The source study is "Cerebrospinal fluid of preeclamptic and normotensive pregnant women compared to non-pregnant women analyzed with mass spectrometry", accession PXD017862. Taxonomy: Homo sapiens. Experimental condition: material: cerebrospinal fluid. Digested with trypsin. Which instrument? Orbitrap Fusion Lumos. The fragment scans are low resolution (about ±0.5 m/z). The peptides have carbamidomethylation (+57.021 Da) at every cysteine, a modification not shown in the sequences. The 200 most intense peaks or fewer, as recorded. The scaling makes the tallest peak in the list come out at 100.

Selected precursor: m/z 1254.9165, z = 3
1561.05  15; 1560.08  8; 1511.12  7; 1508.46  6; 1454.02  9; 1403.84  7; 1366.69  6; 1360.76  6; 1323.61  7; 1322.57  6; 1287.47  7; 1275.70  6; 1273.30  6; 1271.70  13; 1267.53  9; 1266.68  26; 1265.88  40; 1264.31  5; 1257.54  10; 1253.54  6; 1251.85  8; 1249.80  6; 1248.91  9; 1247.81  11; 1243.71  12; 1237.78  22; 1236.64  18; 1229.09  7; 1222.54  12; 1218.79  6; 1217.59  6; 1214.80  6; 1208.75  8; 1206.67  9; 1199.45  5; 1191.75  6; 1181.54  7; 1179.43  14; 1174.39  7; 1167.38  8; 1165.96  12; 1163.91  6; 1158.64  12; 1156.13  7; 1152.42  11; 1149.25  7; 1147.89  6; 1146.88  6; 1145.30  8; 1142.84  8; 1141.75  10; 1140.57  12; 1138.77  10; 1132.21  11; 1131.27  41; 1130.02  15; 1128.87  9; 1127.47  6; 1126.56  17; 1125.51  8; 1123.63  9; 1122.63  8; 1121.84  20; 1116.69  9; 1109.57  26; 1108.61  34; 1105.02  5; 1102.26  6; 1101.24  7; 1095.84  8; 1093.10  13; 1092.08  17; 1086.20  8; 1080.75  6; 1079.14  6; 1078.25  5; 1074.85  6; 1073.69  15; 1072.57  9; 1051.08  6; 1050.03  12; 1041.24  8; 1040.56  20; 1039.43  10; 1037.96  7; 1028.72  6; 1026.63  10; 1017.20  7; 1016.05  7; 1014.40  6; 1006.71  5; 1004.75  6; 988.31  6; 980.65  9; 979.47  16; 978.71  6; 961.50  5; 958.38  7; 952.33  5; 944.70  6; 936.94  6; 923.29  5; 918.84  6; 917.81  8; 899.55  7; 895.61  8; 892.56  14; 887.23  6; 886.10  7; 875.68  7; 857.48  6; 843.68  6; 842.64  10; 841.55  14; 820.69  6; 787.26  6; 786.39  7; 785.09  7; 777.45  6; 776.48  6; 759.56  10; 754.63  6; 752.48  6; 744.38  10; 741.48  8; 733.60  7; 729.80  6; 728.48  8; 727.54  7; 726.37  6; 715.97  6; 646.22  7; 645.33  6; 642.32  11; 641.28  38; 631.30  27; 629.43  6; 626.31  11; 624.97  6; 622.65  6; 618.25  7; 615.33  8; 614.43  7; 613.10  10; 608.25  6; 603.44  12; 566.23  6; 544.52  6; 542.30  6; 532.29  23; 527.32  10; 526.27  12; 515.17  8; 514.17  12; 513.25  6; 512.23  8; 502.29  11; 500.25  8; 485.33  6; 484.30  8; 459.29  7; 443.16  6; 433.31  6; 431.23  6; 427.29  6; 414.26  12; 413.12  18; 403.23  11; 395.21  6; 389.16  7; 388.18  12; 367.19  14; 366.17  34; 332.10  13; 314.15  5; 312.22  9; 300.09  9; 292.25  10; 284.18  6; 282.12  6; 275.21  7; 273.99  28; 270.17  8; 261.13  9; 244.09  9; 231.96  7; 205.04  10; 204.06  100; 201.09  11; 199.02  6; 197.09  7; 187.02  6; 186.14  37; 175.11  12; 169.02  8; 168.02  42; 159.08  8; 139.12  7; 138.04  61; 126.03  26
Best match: EAMEAVILTCDPATPAASYQWWMNGQSLPMTHR
Confidence: high, 98%
Chemical formula: C164H248N44O50S4
Backbone bonds with an ion: 17 of 32
From protein: Pregnancy-specific beta-1-glycoprotein 4 (PSG4, Q00888)
Residues: 160-192
Taxon: Homo sapiens
Observed mass: 3761.728 Da
Interpreted peaks:
ion	m/z
y1	175.11
y2	312.22
y3	413.12
y5	641.28
y7	841.55
y9	1026.63
y10	1140.57
y11	1271.70
y19²⁺	1131.27
y22²⁺	1265.88
y25²⁺	1454.02
b2	201.09
b3	332.10
b5	532.29
b6	631.30
b7	744.38
b8	857.48
b9	958.38
y4-H2O	526.27
b22-H2O²⁺	1237.78
b5-H2O or y9²⁺	514.17
W immonium	159.08
y5 M+1	642.32
y7 M+1	842.64
y10 M+1	1141.75